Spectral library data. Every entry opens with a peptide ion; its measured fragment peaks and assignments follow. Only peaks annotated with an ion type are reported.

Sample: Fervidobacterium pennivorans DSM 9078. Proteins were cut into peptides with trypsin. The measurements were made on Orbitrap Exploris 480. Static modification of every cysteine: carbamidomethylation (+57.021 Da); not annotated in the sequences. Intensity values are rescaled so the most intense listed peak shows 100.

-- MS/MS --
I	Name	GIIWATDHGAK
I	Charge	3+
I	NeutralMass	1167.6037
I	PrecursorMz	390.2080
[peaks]
129.102 (13) (y1-H2O) / 130.086 (8) (y1-NH3) / 143.118 (100) (a2) / 147.113 (10) (y1) /
159.092 (39) (Imm-W) / 171.113 (18) (b2) / 230.129 (6) (internal WA-CO) / 258.123 (3) (internal WA) /
272.175 (14) (internal IW-CO) / 275.170 (7) (y3) / 300.170 (7) (internal IW) / 314.656 (3) (y6^2+) /
350.173 (7) (y7^2+) / 412.230 (18) (y4) / 425.179 (3) (internal ATDH) / 434.700 (21) (y8-NH3^2+) /
443.215 (4) (y8^2+) / 527.253 (6) (y5) / 628.304 (17) (y6) / 681.330 (6) (y7-H2O) /
699.341 (40) (y7) / 885.417 (12) (y8)
Posterior probability: 0.99

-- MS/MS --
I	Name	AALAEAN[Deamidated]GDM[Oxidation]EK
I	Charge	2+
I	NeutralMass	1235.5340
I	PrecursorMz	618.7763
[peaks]
129.103 (62) (y1-H2O) / 130.087 (11) (y1-NH3) / 143.082 (50) (b2) / 147.113 (22) (y1) /
157.134 (34) (internal AL-CO) / 173.093 (9) (internal AE-CO) / 185.129 (51) (internal AL) / 201.087 (21) (internal AE) /
256.166 (100) (b3) / 272.125 (23) (internal AEA) / 299.210 (11) (a4) / 314.173 (14) (internal LAE) /
327.204 (23) (b4) / 359.195 (11) (y3-CH4SO) / 385.211 (11) (internal ALAE) / 423.190 (19) (y3) /
531.243 (20) (y5-CH4SO) / 595.240 (37) (y5) / 646.271 (39) (y6-CH4SO) / 710.267 (68) (y6) /
717.307 (44) (y7-CH4SO) / 781.307 (76) (y7) / 846.348 (31) (y8-CH4SO) / 892.341 (18) (y8-H2O) /
910.348 (55) (y8) / 917.385 (42) (y9-CH4SO) / 981.386 (66) (y9)
Posterior probability: 0.99

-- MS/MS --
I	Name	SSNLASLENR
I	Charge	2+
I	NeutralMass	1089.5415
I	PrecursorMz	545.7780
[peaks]
147.076 (10) (a2) / 158.093 (6) (y1-NH3) / 175.072 (14) (b2) / 175.119 (21) (y1) /
200.139 (18) (internal NL-CO) / 202.082 (7) (internal SN) / 228.135 (8) (internal NL) / 261.121 (7) (a3) /
271.104 (7) (b3-H2O) / 289.114 (23) (b3) / 289.162 (20) (y2) / 374.203 (6) (a4) /
402.197 (5) (b4) / 418.204 (6) (y3) / 531.285 (14) (y4) / 618.320 (67) (y5) /
689.356 (100) (y6) / 802.443 (23) (y7) / 916.479 (12) (y8)
Posterior probability: 0.99

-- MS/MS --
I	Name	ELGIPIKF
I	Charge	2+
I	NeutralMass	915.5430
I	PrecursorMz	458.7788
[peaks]
120.081 (100) (Imm-F) / 143.118 (55) (internal LG-CO) / 171.113 (6) (internal LG) / 183.149 (30) (internal IP-CO) /
211.144 (21) (internal IP) / 215.139 (51) (a2) / 225.123 (25) (b2-H2O) / 242.186 (5) (internal IK) /
243.133 (9) (b2) / 252.662 (10) (y4^2+) / 268.165 (5) (internal GIP) / 277.155 (8) (y2-NH3) /
294.181 (62) (y2) / 300.155 (10) (b3) / 339.240 (18) (internal PIK) / 367.234 (15) (b7-H2O^2+) /
395.227 (5) (b4-H2O) / 407.265 (5) (y3) / 504.318 (52) (y4) / 674.420 (6) (y6)
Posterior probability: 0.98